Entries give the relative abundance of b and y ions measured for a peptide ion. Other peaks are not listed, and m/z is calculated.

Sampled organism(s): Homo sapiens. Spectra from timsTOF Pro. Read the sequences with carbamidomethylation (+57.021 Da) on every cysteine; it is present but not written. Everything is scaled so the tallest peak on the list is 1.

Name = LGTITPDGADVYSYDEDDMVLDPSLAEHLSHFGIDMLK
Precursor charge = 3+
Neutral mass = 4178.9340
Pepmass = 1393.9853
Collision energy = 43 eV
m/e  INTENSITY  label
391.24  0.720  y3
486.29  0.573  b5
619.35  0.659  y5
676.37  0.512  y6
698.37  0.159  b7
826.43  0.268  b9
897.96  0.122  y16^2+
955.48  1.000  y17^2+
1203.59  0.268  b12
1489.18  0.878  y26^2+

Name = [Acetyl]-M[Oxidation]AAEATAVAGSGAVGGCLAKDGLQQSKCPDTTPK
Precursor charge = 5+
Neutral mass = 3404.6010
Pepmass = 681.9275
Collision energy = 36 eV
m/e  INTENSITY  label
561.29  0.434  y5
581.28  0.416  y10^2+
633.25  0.195  b6
645.31  1.000  y11^2+
818.37  0.212  y7
851.93  0.823  y15^2+
1059.00  0.097  b23^2+

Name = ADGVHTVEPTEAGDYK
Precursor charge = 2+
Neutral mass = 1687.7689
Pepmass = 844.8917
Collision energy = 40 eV
m/e  INTENSITY  label
310.18  0.974  y2
480.22  0.282  b5
482.22  0.615  y4
553.26  0.667  y5
581.27  0.744  b6
680.34  0.577  b7
682.30  0.603  y6
809.38  0.615  b8
880.40  1.000  y8
1009.45  0.756  y9
1108.52  0.128  y10
1136.52  0.513  b11

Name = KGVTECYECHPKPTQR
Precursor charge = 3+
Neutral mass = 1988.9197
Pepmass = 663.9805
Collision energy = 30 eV
m/e  INTENSITY  label
363.72  0.563  y6^2+
386.24  0.299  b4
432.25  0.247  y7^2+
484.21  0.396  b8^2+
501.28  1.000  y4
512.26  0.138  y8^2+
515.28  0.328  b5
576.78  0.195  y9^2+
629.37  0.075  y5
632.76  0.138  b10^2+
658.31  0.471  y10^2+
675.31  0.144  b6
726.43  0.759  y6
738.33  0.213  y11^2+
745.33  0.483  b12^2+
802.85  0.305  y12^2+
838.38  0.075  b7
844.38  0.391  b14^2+
853.37  0.121  y13^2+
863.48  0.057  y7
902.91  0.287  y14^2+
931.42  0.540  y15^2+
967.42  0.287  b8
1023.52  0.230  y8
1127.45  0.149  b9
1315.62  0.057  y10

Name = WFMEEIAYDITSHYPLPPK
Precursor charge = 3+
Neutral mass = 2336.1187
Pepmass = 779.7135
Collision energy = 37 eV
m/e  INTENSITY  label
244.17  0.529  y2
334.15  0.471  b2
341.22  1.000  y3
454.30  0.217  y4
465.20  0.350  b3
469.76  0.510  y8^2+
551.36  0.490  y5
576.82  0.325  y10^2+
594.24  0.191  b4
634.34  0.382  y11^2+
714.42  0.490  y6
715.87  0.542  y12^2+
723.28  0.140  b5
751.39  0.433  y13^2+
807.93  0.146  y14^2+
812.36  0.350  b13^2+
836.36  0.166  b6
851.48  0.159  y7
872.45  0.159  y15^2+
893.89  0.306  b14^2+
907.40  0.280  b7
936.97  0.134  y16^2+
938.51  0.561  y8
1002.49  0.369  y17^2+
1039.56  0.248  y9
1076.03  0.198  y18^2+
1152.64  0.064  y10
1267.67  0.185  y11

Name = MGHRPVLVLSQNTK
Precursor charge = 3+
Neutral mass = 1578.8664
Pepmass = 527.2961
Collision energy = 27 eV
m/e  INTENSITY  label
289.15  0.794  y5^2+
339.68  1.000  b6^2+
345.69  0.258  y6^2+
362.20  0.485  y3
395.23  0.237  y7^2+
396.22  0.371  b7^2+
445.76  0.866  b8^2+
482.23  0.124  b4
490.26  0.340  y4
502.30  0.536  b9^2+
577.29  0.567  y5
627.88  0.268  y11^2+
678.35  0.495  b6
690.38  0.773  y6
696.41  0.433  y12^2+
724.92  0.845  y13^2+
789.45  0.629  y7
791.43  0.433  b7
890.50  0.103  b8
902.53  0.113  y8
1098.65  0.268  y10

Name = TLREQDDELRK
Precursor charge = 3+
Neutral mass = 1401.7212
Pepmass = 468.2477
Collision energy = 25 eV
m/e  INTENSITY  label
215.14  0.119  b2
250.65  0.140  b4^2+
303.21  0.142  y2
330.69  0.128  y5^2+
371.24  0.119  b3
388.20  0.161  y6^2+
416.30  0.093  y3
429.70  0.184  b7^2+
452.23  0.147  y7^2+
500.28  0.130  b4
545.34  0.368  y4
594.80  1.000  y9^2+
628.34  0.166  b5
628.82  0.280  b10^2+
651.34  0.392  y10^2+
660.37  0.513  y5
743.37  0.126  b6
775.39  0.126  y6
858.40  0.056  b7
903.45  0.047  y7
987.44  0.089  b8

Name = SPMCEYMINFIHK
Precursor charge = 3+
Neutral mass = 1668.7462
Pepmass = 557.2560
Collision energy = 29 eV
m/e  INTENSITY  label
284.17  0.747  y2
316.13  0.210  b3
397.26  0.263  y3
451.75  0.237  y7^2+
476.16  0.312  b4
533.28  0.220  y8^2+
544.32  0.339  y4
597.80  0.263  y9^2+
605.21  0.393  b5
658.37  1.000  y5
677.82  0.274  y10^2+
743.34  0.306  y11^2+
768.27  0.446  b6
771.45  0.559  y6
791.86  0.118  y12^2+
899.31  0.065  b7
902.49  0.290  y7
1126.44  0.226  b9

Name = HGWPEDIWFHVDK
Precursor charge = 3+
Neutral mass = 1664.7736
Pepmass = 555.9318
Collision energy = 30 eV
m/e  INTENSITY  label
195.09  0.611  b2
361.21  0.454  y3
381.17  0.491  b3
498.27  1.000  y4
607.26  0.852  b5
645.34  0.611  y5
653.29  0.093  b10^2+
722.29  0.556  b6
831.41  0.241  y6
835.37  0.694  b7
944.50  0.120  y7
1168.52  0.093  b9